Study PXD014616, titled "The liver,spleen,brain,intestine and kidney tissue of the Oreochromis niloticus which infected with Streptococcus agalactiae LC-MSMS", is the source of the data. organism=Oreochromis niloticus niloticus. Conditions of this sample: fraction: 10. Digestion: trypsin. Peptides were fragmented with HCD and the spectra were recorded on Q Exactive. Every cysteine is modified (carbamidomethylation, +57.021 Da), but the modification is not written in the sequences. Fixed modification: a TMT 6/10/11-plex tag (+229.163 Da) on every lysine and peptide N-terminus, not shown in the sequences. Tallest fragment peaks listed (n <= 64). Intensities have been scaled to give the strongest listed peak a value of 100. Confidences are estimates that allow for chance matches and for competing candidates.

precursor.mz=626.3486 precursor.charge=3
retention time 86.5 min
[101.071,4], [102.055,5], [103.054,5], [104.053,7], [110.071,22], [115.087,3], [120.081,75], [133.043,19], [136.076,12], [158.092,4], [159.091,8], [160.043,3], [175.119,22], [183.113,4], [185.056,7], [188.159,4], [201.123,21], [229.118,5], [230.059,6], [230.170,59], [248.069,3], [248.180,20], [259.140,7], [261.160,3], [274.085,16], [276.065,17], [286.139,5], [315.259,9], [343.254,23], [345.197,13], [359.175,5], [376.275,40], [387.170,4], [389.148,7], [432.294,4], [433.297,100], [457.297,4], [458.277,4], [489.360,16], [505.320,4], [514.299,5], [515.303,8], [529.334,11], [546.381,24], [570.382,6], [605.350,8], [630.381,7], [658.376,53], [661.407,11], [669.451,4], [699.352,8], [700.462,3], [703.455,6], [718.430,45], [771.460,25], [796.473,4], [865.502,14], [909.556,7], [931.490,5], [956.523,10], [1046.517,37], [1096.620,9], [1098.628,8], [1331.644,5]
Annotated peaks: 376.275 (y1 +K) | 433.297 (y2 +G) | 546.381 (y3 +I) | 661.407 (y4 +D) | 718.430 (y5 +G) | 343.254 (b1 +I) | 529.334 (b2 +W) | 658.376 (b3 +E) | 771.460 (b4 +L) | 931.490 (b5 +C) | 1046.517 (b6 +D) | 1331.644 (b9 +IGD) | 315.259 (a1) | 630.381 (a3) | 201.123 (internal DI-CO) | 229.118 (internal DI) | 248.069 (internal CD-CO) | 276.065 (internal CD) | 286.139 (internal DIG) | 389.148 (internal LCD) | 102.055 (imm E) | 133.043 (imm C(cam)) | 159.091 (imm W) | 230.170 (intact tag)
Peptide matches:
1. IWELCDIGDIGK: 0.99
Modified residues: only the fixed ones
Chemical formula: C79[13C]8H139N17[15N]2O24S
Theoretical neutral mass: 1876.0170 Da
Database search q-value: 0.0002
Protein match: Epidermal growth factor receptor pathway substrate 15 (EPS15, A0A669E469)
Protein positions: 319-330
Protein's organism: Oreochromis niloticus
Neutral mass: 1876.024 Da
Order not shown by the fragments: none